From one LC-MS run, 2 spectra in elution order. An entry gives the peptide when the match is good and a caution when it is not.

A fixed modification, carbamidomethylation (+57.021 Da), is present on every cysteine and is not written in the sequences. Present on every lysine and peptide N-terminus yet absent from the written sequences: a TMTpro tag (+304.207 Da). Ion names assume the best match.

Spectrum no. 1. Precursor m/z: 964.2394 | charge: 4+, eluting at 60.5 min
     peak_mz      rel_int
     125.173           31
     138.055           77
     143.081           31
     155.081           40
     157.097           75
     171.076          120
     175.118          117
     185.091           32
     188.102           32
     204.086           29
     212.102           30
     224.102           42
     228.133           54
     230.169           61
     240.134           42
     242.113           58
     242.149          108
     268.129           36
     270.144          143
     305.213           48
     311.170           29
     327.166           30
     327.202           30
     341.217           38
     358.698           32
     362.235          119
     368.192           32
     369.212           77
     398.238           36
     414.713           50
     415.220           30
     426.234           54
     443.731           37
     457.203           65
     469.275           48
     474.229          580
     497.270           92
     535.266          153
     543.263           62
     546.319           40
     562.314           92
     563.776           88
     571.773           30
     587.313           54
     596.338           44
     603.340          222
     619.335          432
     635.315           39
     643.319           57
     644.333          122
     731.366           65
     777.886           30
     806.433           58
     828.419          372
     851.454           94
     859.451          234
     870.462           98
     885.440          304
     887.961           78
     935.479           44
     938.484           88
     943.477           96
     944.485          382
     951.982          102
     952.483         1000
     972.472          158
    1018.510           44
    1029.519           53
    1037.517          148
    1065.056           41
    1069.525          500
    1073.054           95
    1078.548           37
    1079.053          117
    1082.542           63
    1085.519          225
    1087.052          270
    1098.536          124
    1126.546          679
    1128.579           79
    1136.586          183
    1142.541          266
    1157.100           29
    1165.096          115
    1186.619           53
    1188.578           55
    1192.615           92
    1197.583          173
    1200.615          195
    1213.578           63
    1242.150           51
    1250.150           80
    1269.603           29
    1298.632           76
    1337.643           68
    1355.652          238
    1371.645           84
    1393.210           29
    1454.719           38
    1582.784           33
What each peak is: y(1)+ +R = 175.12, y(4)+ +P[+15.9949]GE = 474.23, y(5)+ +L = 587.31, y(6)+ +G = 644.33, y(7)+ +S = 731.37, y(8)+ +P = 828.42, y(8)++ = 414.71, y(9)+ +G = 885.44, y(10)+ +S = 972.47, y(11)+ +P = 1069.53, y(11)++ = 535.27, y(12)+ +G = 1126.55, y(12)++ = 563.78, y(13)+ +A = 1197.58, y(14)+ +T = 1298.63, y(15)+ +G = 1355.65, y(16)+ +V = 1454.72, y(18)+ +GA = 1582.78, b(1)+ +G = 362.24, b(3)+ +P[+15.9949]S = 562.31, b(4)+ +G = 619.34, b(12)++ = 859.45, b(13)++ +G = 887.96, b(14)++ +E = 952.48, b(16)++ +P[+15.9949]G = 1037.52, b(17)++ +V = 1087.05, b(18)++ +V = 1136.59, b(19)++ +G = 1165.10, b(20)++ +A = 1200.62, b(21)++ +V = 1250.15, b(25)++ = 1393.21, y(4)-NH3+ = 457.20, y(15)-H2O+ = 1337.64, b(14)-H2O++ = 943.48, b(17)-NH3++ = 1078.55, P[+15.9949]G-CO internal = 143.08, GP internal = 155.08, GV internal = 157.10, P[+15.9949]G internal = 171.08, PS internal = 185.09, SGP-H2O internal = 224.10, VGA internal = 228.13, SGP internal = 242.11, GPP[+15.9949] internal = 268.13, P[+15.9949]GV internal = 270.14, TAGP internal = 327.17, VVGA internal = 327.20, P[+15.9949]GVV internal = 369.21, P[+15.9949]GVVG internal = 426.23, P[+15.9949]GVVGA internal = 497.27, cleaved tag = 305.21
Best match: GP[+15.9949]SGPP[+15.9949]GP[+15.9949]DGNKGEP[+15.9949]GVVGAVGTAGPSGPSGLP[+15.9949]GER, tentative, 40% or GPSGP[+15.9949]P[+15.9949]GP[+15.9949]DGNKGEP[+15.9949]GVVGAVGTAGPSGPSGLP[+15.9949]GER, speculative, 10%

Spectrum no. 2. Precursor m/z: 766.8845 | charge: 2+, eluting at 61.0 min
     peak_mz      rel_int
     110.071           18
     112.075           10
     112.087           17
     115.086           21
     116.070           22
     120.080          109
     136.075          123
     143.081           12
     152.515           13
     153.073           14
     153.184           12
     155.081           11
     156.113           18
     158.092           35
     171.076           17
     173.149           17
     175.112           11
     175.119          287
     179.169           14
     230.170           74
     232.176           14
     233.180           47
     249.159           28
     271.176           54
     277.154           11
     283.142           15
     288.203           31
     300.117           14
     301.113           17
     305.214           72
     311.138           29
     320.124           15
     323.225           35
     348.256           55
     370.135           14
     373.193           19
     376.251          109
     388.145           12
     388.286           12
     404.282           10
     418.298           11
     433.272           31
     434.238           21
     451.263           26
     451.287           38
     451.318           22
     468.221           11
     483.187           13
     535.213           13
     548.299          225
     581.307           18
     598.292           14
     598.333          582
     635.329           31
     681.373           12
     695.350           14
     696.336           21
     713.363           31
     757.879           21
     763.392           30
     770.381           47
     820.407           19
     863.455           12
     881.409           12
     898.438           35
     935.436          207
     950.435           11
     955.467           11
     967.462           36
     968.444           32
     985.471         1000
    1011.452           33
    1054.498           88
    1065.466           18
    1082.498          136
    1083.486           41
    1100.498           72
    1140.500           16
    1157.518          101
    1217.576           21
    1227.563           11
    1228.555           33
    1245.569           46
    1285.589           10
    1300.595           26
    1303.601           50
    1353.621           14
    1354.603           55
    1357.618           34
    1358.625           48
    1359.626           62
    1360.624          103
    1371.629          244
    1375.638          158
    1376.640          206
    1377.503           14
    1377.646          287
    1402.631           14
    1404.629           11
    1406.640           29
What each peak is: y(1)+ +R = 175.12, y(2)+ +I = 288.20, y(3)+ +Y = 451.26, y(4)+ +F = 598.33, y(5)+ +D = 713.36, y(6)+ +G = 770.38, y(7)+ +Q = 898.44, y(8)+ +S = 985.47, y(9)+ +N[+0.9840] = 1100.50, y(10)+ +G = 1157.52, b(1)+ +A = 376.25, b(2)+ +G = 433.27, b(3)+ +N[+0.9840] = 548.30, b(4)+ +S = 635.33, b(5)+ +Q = 763.39, b(6)+ +G = 820.41, b(7)+ +D = 935.44, b(8)+ +F = 1082.50, b(9)+ +Y = 1245.57, y(1)-NH3+ = 158.09, y(2)-NH3+ = 271.18, y(3)-NH3+ = 434.24, y(4)-NH3+ = 581.31, y(5)-H2O+ = 695.35, y(5)-NH3+ = 696.34, y(7)-NH3+ = 881.41, y(8)-H2O+ = 967.46, y(8)-NH3+ = 968.44, y(10)-NH3+ = 1140.50, b(9)-H2O+ = 1227.56, a(1)+ = 348.26, a(9)+ = 1217.58, precursor-H2O++ = 757.88, YI-CO internal = 249.16, YI internal = 277.15, FY-CO internal = 283.14, QGD internal = 301.11, FY internal = 311.14, GDF internal = 320.12, GN[+0.9840]SQ internal = 388.15, GDFY internal = 483.19, Imm-R-NH3 = 112.09, Imm-F = 120.08, Imm-Y = 136.08, cleaved tag = 305.21
Best match: AGN[+0.9840]SQGDFYIR, firm, 99%

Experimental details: The sample derives from Homo sapiens. The peptides result from digestion with trypsin. Spectra were acquired by HCD fragmentation; the instrument was Orbitrap Exploris 480.